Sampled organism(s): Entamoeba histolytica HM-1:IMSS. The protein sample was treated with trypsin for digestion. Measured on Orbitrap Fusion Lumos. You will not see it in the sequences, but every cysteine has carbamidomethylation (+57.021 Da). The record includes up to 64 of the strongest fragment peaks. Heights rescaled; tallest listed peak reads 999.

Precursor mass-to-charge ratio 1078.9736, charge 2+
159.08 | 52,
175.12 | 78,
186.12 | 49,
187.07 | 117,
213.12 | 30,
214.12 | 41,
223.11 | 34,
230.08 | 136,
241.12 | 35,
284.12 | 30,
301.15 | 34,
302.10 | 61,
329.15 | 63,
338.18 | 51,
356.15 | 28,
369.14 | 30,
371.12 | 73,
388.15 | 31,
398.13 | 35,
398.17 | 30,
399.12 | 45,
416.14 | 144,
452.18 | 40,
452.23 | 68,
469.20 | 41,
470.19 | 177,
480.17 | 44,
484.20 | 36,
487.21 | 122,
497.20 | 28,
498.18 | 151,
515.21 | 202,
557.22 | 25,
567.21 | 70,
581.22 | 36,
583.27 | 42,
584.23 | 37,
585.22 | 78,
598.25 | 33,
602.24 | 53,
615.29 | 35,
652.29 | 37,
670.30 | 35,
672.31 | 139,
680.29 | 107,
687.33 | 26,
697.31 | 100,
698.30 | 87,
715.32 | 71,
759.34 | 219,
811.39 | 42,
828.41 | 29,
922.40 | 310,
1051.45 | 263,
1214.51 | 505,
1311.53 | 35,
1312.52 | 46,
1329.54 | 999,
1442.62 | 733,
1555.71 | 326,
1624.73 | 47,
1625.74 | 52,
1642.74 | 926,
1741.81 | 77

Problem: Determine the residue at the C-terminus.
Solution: That is arginine (R).

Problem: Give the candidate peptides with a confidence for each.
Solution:
1. GEDNVSLIDYEYSGYNYR (99%)

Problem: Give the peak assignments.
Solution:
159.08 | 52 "a2",
175.12 | 78 "y1",
186.12 | 49 "int(NV-CO)",
187.07 | 117 "b2",
213.12 | 30 "unknown",
214.12 | 41 "int(NV)",
223.11 | 34 "unknown",
230.08 | 136 "int(DN)",
241.12 | 35 "unknown",
284.12 | 30 "unknown",
301.15 | 34 "int(NVS)",
302.10 | 61 "b3",
329.15 | 63 "int(DNV)",
338.18 | 51 "y2",
356.15 | 28 "unknown",
369.14 | 30 "unknown",
371.12 | 73 "unknown",
388.15 | 31 "a4",
398.13 | 35 "b4-H2O",
398.17 | 30 "unknown",
399.12 | 45 "b4-NH3",
416.14 | 144 "b4",
452.18 | 40 "unknown",
452.23 | 68 "y3",
469.20 | 41 "unknown",
470.19 | 177 "unknown",
480.17 | 44 "unknown",
484.20 | 36 "unknown",
487.21 | 122 "a5",
497.20 | 28 "b5-H2O",
498.18 | 151 "b5-NH3",
515.21 | 202 "b5",
557.22 | 25 "unknown",
567.21 | 70 "unknown",
581.22 | 36 "unknown",
583.27 | 42 "unknown",
584.23 | 37 "b6-H2O",
585.22 | 78 "b6-NH3",
598.25 | 33 "unknown",
602.24 | 53 "b6",
615.29 | 35 "y4",
652.29 | 37 "unknown",
670.30 | 35 "unknown",
672.31 | 139 "y5",
680.29 | 107 "unknown",
687.33 | 26 "a7",
697.31 | 100 "b7-H2O",
698.30 | 87 "b7-NH3",
715.32 | 71 "b7",
759.34 | 219 "y6",
811.39 | 42 "b8-NH3",
828.41 | 29 "b8",
922.40 | 310 "y7",
1051.45 | 263 "y8",
1214.51 | 505 "y9",
1311.53 | 35 "y10-H2O",
1312.52 | 46 "y10-NH3",
1329.54 | 999 "y10",
1442.62 | 733 "y11",
1555.71 | 326 "y12",
1624.73 | 47 "y13-H2O",
1625.74 | 52 "y13-H2O+i",
1642.74 | 926 "y13",
1741.81 | 77 "y14"

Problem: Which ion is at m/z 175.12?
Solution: What appears at m/z 175.12 is y1, namely the last residue (R), charge 1+.

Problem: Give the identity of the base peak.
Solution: Identity of m/z 1329.54: y10 - the last 10 residues (DYEYSGYNYR), charge 1+.

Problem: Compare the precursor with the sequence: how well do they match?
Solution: With a calculated m/z of 1078.9740, the error comes to -0.4 ppm.